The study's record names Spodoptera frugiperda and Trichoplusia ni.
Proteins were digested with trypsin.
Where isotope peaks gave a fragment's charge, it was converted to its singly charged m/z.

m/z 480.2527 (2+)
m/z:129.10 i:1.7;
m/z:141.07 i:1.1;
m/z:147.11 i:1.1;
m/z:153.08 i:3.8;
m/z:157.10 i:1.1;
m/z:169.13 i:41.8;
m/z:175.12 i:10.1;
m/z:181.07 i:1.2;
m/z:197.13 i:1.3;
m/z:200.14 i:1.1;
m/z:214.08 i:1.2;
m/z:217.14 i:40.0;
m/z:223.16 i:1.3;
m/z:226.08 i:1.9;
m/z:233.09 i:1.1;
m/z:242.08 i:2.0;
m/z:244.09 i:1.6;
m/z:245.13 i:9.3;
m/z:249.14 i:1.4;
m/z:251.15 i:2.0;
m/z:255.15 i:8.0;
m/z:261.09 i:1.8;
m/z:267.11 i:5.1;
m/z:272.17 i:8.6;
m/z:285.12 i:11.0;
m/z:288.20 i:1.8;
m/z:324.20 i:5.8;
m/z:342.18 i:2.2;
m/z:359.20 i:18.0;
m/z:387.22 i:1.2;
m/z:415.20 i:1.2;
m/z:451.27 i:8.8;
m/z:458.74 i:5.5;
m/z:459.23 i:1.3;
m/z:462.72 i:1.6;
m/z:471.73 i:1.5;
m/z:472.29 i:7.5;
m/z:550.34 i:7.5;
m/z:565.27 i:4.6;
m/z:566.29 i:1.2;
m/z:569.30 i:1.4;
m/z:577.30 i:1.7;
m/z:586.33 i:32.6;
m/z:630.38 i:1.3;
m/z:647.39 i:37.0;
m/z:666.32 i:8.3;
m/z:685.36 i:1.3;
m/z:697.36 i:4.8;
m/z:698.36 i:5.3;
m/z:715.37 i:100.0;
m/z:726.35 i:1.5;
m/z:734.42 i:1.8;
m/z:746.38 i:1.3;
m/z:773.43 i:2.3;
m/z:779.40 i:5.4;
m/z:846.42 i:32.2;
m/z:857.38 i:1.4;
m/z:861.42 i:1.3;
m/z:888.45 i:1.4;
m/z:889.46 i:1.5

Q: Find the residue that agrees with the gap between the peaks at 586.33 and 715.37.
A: The match is glutamate (E): gap 129.04, residue mass 129.04.

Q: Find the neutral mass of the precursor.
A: 958.491 Da; that is (m/z − 1.00728) times 2.

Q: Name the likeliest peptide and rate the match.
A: LMENISPR (very high, 99%)

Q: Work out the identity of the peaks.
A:
175.12	y1
217.14	a2
226.08	internal EN-H2O
233.09	internal ME-CO
244.09	internal EN
245.13	b2
255.15	y2-NH3
261.09	internal ME
272.17	y2
342.18	y3-NH3
359.20	y3
415.20	y7-NH3++
472.29	y4
569.30	y5-NH3
586.33	y5
697.36	y6-H2O
715.37	y6
846.42	y7